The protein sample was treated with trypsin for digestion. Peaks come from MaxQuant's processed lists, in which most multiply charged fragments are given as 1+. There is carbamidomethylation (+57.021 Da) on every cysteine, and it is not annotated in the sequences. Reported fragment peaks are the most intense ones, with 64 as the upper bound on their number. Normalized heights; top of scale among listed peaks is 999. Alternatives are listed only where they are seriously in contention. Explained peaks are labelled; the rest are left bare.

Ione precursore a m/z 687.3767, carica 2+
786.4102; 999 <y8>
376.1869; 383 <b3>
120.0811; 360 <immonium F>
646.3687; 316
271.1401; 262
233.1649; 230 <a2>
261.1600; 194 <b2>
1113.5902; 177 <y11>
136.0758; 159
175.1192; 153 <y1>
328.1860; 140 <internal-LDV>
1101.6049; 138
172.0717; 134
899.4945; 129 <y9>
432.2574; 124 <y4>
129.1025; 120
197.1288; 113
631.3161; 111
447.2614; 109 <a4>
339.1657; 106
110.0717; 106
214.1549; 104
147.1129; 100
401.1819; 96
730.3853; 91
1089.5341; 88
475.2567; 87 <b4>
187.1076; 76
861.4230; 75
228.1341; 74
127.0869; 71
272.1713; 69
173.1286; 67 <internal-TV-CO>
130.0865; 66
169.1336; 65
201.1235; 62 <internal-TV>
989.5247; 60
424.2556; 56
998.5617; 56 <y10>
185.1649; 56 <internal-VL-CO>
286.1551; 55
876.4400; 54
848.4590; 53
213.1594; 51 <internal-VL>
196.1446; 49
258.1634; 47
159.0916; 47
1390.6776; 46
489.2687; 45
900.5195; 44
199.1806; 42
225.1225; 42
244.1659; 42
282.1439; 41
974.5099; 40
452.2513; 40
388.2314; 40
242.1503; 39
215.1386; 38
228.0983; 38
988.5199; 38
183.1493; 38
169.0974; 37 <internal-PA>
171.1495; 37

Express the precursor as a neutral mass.
1372.739 Da [(m/z − 1.00728) × 2].

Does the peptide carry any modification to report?
Negative.

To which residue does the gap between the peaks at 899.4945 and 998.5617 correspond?
The two peaks differ by 99.0672; this matches valine (V), residue mass 99.0684.

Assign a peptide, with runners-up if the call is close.
FLDVLPAADTVGR (confidence 0.99)